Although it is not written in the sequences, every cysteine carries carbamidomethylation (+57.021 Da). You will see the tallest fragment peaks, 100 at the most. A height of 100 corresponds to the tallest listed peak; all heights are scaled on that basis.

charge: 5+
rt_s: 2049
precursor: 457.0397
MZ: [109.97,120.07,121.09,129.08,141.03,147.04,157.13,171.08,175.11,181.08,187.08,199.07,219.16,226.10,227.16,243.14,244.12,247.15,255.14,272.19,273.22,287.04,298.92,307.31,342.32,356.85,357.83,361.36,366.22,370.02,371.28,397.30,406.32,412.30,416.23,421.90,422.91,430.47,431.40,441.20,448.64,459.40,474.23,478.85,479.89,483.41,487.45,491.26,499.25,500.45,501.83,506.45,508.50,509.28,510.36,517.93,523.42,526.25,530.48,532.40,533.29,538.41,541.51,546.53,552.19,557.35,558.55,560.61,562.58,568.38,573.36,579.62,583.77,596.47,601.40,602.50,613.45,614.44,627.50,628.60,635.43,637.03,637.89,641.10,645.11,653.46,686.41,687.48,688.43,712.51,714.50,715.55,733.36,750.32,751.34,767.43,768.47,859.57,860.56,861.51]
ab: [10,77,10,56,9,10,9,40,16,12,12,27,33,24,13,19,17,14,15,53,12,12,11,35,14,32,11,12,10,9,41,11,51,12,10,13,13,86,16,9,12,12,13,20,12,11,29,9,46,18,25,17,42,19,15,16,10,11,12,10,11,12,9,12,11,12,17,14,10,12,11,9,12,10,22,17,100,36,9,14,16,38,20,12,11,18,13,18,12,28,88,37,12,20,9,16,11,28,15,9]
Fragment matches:
| m/z | ion |
|---|---|
| 175.11 | y1 +R |
| 272.19 | y2 +P |
| 371.28 | y3 +V |
| 499.25 | y4 +K |
| 613.45 | y5 +N |
| 307.31 | y5^2 |
| 712.51 | y6 +V |
| 356.85 | y6^2 |
| 859.57 | y7 +F |
| 430.47 | y7^2 |
| 508.50 | y9^2 +GV |
| 601.40 | y11^2 +GE |
| 637.03 | y12^2 +A |
| 157.13 | y1-18 |
| 226.10 | b2-18 |
| 491.26 | b4-18 |
| 750.32 | b7-18 |
| 255.14 | y2-17 or b4^2 |
| 120.07 | Imm-F |
| 614.44 | y5 isotope |
| 860.56 | y7 isotope |
Peptide: ENQHGSDKLAGEGVFVNKVPR, 0.99
PTMs: none; Theoretical neutral mass: 2280.1611 Da; Precursor error: +0.4 ppm; Matched intensity: 38%; Cleavages seen: 10 of 20; Species: Toxoplasma gondii; Neutral mass: 2280.162 Da; Order taken from the database: E1-L9, G11-E12, G13-V14

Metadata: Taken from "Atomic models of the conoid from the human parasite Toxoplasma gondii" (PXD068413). Derived from Toxoplasma gondii. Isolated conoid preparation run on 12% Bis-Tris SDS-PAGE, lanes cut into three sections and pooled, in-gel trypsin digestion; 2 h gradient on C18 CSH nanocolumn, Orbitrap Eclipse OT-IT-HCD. The digesting enzyme was trypsin. The instrument in this experiment was Orbitrap Eclipse. Fragment masses are of low resolution, good to about 0.5 m/z.